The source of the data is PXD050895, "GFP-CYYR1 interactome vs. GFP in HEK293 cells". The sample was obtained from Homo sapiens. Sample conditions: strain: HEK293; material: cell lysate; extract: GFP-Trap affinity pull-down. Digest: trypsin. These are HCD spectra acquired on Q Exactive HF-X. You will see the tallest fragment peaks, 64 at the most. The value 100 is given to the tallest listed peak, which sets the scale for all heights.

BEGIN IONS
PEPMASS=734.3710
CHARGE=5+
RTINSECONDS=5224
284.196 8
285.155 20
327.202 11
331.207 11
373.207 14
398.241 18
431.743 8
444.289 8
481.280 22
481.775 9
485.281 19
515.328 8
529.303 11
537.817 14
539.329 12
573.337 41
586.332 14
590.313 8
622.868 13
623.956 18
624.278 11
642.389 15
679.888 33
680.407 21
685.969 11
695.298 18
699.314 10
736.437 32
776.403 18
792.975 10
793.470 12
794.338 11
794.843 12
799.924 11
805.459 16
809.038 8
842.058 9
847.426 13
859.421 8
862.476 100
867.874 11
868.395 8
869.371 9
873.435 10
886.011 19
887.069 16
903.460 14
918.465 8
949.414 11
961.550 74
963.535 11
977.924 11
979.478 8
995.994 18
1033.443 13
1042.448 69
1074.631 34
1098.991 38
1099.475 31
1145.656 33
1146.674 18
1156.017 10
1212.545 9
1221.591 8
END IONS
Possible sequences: {"SMETHIMHTFKEDFYGEILNVAIVGYLRPEK": "99%"}
PTMs: none; Calculated monoisotopic mass: 3666.8215 Da; Mass error: -0.8 ppm; Bonds covered: 17 of 30; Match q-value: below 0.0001; Protein: Riboflavin kinase (RFK, Q969G6); Residues: 77-107
Fragment annotation: 284.20 -> VAI internal, 285.16 -> NVA internal, 327.20 -> LNV internal, 373.21 -> y3, 398.24 -> LNVA internal, 431.74 -> y7++, 481.28 -> y8++, 529.30 -> y4, 537.82 -> y9++, 573.34 -> y10++, 622.87 -> y11++, 642.39 -> y5, 679.89 -> y12++, 695.30 -> b17+++, 699.31 -> b6, 736.44 -> y13++, 792.98 -> y14++, 793.47 -> y14++ iso1, 794.34 -> b13++, 794.84 -> b13++ iso1, 805.46 -> y6, 862.48 -> y7, 867.87 -> b14++, 886.01 -> y16++, 949.41 -> b15++, 961.55 -> y8, 977.92 -> b16++, 1033.44 -> b17-H2O++, 1042.45 -> b17++, 1074.63 -> y9, 1098.99 -> b18++, 1145.66 -> y10, 1212.55 -> b20++